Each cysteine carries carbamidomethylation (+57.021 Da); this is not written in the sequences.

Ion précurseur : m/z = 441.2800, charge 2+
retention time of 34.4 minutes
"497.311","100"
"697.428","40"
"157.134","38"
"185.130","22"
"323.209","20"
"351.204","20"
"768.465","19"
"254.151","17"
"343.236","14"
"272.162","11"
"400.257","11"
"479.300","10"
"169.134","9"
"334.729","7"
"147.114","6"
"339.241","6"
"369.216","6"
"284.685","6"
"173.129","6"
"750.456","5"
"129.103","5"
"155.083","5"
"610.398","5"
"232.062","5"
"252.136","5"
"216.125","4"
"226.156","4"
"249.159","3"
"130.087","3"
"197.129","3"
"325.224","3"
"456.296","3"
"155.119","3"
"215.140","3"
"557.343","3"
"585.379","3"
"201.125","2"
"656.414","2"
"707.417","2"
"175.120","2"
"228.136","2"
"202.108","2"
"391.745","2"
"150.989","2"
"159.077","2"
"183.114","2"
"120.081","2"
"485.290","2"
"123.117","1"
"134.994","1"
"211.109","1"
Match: LASLPGPVK (confident, 99%)
PTMs: none; Theoretical neutral mass: 880.5382 Da; Bonds covered: 7 of 8; Source protein: SURP and G-patch domain-containing protein 1 (SUGP1, Q8IWZ8); Organism: Homo sapiens
Fragment assignments:
"497.311","100" (y5+)
"697.428","40" (y7+)
"157.134","38" (a2+)
"185.130","22" (b2+)
"323.209","20" (?)
"351.204","20" (internal-PGPV)
"768.465","19" (y8+)
"254.151","17" (b3-H2O+)
"343.236","14" (y3+)
"272.162","11" (b3+)
"400.257","11" (y4+)
"479.300","10" (?)
"169.134","9" (internal-PV-CO)
"334.729","7" (?)
"147.114","6" (y1+)
"339.241","6" (?)
"369.216","6" (internal-ASLP)
"284.685","6" (?)
"173.129","6" (internal-SL-CO)
"750.456","5" (y8-H2O+)
"129.103","5" (y1-H2O+)
"155.083","5" (internal-PG)
"610.398","5" (y6+)
"232.062","5" (?)
"252.136","5" (internal-PGP)
"216.125","4" (?)
"226.156","4" (?)
"249.159","3" (y5++)
"130.087","3" (y1-NH3+)
"197.129","3" (internal-PV)
"325.224","3" (y3-H2O+)
"456.296","3" (?)
"155.119","3" (?)
"215.140","3" (?)
"557.343","3" (?)
"585.379","3" (?)
"201.125","2" (internal-SL)
"656.414","2" (?)
"707.417","2" (?)
"175.120","2" (?)
"228.136","2" (?)
"202.108","2" (?)
"391.745","2" (?)
"150.989","2" (?)
"159.077","2" (internal-AS)
"183.114","2" (internal-SL-H2O)
"120.081","2" (?)
"485.290","2" (?)
"123.117","1" (?)
"134.994","1" (?)
"211.109","1" (?)

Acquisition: organism=Homo sapiens. Dissociation method: HCD.